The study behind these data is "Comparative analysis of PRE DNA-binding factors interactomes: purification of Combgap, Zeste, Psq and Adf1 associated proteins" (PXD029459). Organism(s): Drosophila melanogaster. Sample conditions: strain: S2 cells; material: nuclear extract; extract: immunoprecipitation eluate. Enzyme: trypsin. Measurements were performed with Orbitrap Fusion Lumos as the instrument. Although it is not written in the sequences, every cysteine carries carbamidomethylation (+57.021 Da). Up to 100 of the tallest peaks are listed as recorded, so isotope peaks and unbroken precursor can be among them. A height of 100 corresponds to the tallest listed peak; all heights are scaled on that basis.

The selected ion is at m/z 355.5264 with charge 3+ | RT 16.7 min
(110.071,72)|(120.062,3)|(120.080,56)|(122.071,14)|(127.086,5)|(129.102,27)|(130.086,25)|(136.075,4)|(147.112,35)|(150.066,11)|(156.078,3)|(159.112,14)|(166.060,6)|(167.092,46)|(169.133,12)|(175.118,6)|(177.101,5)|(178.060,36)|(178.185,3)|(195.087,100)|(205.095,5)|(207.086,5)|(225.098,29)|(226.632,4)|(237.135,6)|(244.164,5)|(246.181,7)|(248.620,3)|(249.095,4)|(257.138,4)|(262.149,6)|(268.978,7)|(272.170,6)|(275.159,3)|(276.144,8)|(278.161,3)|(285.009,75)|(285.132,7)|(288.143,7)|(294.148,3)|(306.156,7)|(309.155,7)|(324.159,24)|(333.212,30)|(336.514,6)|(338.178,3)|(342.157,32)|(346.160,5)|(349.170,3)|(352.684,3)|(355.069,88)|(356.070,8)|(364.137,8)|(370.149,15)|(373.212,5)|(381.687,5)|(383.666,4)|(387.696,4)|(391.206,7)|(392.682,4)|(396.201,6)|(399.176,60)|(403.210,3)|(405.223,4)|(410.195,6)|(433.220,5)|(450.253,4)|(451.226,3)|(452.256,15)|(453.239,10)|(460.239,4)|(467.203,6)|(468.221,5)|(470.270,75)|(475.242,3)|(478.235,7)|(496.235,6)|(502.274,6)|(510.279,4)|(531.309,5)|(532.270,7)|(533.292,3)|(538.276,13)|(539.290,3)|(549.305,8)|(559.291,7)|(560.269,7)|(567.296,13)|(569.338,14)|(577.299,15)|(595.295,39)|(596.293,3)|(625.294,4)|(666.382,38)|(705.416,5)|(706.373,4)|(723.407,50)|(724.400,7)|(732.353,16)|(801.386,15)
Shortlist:
1. GHFGPVHSVK (high)
Mods: none
Formula: C49H73N15O12
Bond coverage: 8 of 9
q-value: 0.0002
Organism: Drosophila melanogaster
Order not shown by the fragments: G1-H2
Peaks accounted for: 110.071 -> Imm-H | 120.080 -> Imm-F | 129.102 -> y1-H2O | 130.086 -> y1-NH3 | 147.112 -> y1 | 167.092 -> a2 | 177.101 -> internal FG-CO | 195.087 -> b2 | 205.095 -> internal FG | 207.086 -> internal HS-H2O | 225.098 -> internal HS | 226.632 -> y4-H2O++ | 237.135 -> internal VH | 246.181 -> y2 | 248.620 -> b5++ | 257.138 -> internal HF-CO | 285.132 -> internal HF | 333.212 -> y3 | 342.157 -> b3 | 391.206 -> internal GPVH | 399.176 -> b4 | 410.195 -> b8++ | 452.256 -> y4-H2O | 453.239 -> y4-NH3 | 470.270 -> y4 | 496.235 -> b5 | 569.338 -> y5 | 595.295 -> b6 | 596.293 -> b6 13C | 666.382 -> y6 | 706.373 -> y7-NH3 | 723.407 -> y7 | 732.353 -> b7 | 801.386 -> b8-H2O